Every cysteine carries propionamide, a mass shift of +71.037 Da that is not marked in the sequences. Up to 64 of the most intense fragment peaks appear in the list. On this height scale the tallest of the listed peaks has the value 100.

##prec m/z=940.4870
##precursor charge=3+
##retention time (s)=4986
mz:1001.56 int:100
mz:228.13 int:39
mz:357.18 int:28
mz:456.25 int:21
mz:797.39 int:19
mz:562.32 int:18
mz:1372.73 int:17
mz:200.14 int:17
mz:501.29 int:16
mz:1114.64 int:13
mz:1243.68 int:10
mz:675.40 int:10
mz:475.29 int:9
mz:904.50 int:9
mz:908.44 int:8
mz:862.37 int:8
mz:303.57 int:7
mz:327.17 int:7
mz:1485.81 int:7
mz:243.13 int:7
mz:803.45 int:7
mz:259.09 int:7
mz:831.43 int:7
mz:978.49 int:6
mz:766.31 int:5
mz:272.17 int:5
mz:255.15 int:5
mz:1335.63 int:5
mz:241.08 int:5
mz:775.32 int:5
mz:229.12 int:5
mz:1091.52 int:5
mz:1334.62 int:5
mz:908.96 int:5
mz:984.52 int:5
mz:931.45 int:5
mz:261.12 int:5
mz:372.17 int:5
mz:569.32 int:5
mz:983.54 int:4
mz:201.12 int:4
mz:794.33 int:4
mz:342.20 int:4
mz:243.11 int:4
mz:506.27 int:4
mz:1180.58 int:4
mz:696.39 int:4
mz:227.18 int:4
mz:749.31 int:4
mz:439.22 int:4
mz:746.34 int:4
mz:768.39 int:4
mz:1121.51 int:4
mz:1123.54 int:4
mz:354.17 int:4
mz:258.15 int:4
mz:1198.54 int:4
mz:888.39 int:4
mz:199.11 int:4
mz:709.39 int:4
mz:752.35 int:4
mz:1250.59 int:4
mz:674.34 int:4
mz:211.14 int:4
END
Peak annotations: {"199.11": "PT internal", "200.14": "a2+", "201.12": "IS internal", "211.14": "LP internal", "228.13": "b2+", "229.12": "EV internal", "241.08": "EE-H2O internal", "243.11": "NQ internal", "243.13": "LE internal", "258.15": "y2-NH3+", "259.09": "EE internal", "327.17": "PTQ internal", "342.20": "LEV internal", "354.17": "IEE-H2O internal", "357.18": "b3+", "372.17": "IEE internal", "439.22": "b4-NH3+", "456.25": "b4+", "475.29": "y4+", "501.29": "y9++", "562.32": "y5+", "569.32": "b5+", "675.40": "y6+", "803.45": "y7+", "831.43": "b7+", "904.50": "y8+", "978.49": "b8+", "983.54": "y9-H2O+", "1001.56": "y9+", "1114.64": "y10+", "1243.68": "y11+", "1334.62": "b11+", "1335.63": "b11+ 13C", "1372.73": "y12+", "1485.81": "y13+"}
Assignment: NLEVLN[+0.9840]FFNNQIEELPTQISSLQK
Certainty: 90%
Chemical formula: C126H199N31O42
Calculated monoisotopic mass: 2818.4389 Da
Error: +0.1 ppm
Intensity explained: 74%
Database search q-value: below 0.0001
Precursor neutral mass: 2818.439 Da
Order not fixed by the main ion series: N1-L2, N6-F7, N9-Q11, S21-K24

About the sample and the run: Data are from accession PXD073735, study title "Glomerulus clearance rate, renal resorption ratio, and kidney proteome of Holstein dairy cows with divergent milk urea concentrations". Sample source (organism): Bos taurus. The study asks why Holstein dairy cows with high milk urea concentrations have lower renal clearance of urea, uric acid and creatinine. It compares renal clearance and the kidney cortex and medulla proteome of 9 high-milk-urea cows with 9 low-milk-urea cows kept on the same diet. Conditions of this sample: strain: German Holstein; material: kidney cortex and medulla; medium: total mixed ration, 15% crude protein. Protein cleavage by trypsin. The data come from Q Exactive HF.